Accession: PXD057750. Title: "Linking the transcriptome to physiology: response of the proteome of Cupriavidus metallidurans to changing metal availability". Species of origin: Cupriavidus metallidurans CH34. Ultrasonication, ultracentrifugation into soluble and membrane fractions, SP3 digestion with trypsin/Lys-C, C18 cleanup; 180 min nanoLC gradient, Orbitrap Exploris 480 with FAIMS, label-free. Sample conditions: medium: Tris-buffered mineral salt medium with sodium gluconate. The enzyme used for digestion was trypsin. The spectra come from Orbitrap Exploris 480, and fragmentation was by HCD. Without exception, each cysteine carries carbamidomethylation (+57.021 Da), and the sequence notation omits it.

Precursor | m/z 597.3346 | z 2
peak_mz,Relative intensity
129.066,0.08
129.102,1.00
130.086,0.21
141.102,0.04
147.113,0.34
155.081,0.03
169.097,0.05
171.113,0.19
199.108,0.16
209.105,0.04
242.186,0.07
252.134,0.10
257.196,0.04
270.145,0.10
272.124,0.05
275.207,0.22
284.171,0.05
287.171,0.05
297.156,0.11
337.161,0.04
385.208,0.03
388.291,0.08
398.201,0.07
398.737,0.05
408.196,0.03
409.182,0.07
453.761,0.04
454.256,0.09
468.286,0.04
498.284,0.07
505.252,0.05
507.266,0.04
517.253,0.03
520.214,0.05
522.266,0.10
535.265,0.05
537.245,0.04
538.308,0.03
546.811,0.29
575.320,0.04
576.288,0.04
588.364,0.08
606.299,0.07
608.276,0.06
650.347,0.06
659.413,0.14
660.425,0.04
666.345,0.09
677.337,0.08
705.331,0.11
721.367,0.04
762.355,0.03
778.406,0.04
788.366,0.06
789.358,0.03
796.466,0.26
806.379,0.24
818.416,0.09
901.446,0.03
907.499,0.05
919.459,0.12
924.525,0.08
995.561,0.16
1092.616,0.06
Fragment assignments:
y1 +K 147.11
y2 +K 275.21
y3 +I 388.29
y6 +AAE 659.41
y7 +H 796.47
y7^2 398.74
y8 +Q 924.53
y9 +A 995.56
y9^2 498.28
y10 +P 1092.62
y10^2 546.81
b2 +TP 199.11
b3 +A 270.15
b4 +Q 398.20
b5 +H 535.27
b6 +A 606.30
b7 +A 677.34
b8 +E 806.38
b9 +I 919.46
y1-H2O 129.10
y1-NH3 130.09
y2-H2O 257.20
y8-NH3 907.50
y8-H2O^2 453.76
y8-NH3^2 454.26
b3-H2O 252.13
b5-H2O 517.25
b8-H2O 788.37
b8-NH3 789.36
b9-H2O 901.45
a2 171.11
a5 507.27
internal PA-CO 141.10
internal PA 169.10
internal HA 209.11
internal IK 242.19
internal AAE 272.12
internal PAQ 297.16
internal AQH 337.16
internal AAEI 385.21
internal AQHA 408.20
internal HAAE 409.18
internal PAQHA 505.25
internal PAQHAA 576.29
What it could be: {"TPAQHAAEIKK": 0.99}
Modified residues: none
Chemical formula: C52H88N16O16
Precursor mass error: -1.5 ppm
Share of listed intensity explained: 82%
Bond coverage: 10 of 10
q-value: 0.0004
From protein: Extra-cytoplasmic Solute Receptor protein (bug, Q1LR19)
Species: Cupriavidus metallidurans
Neutral mass: 1192.655 Da
Order not shown by the fragments: none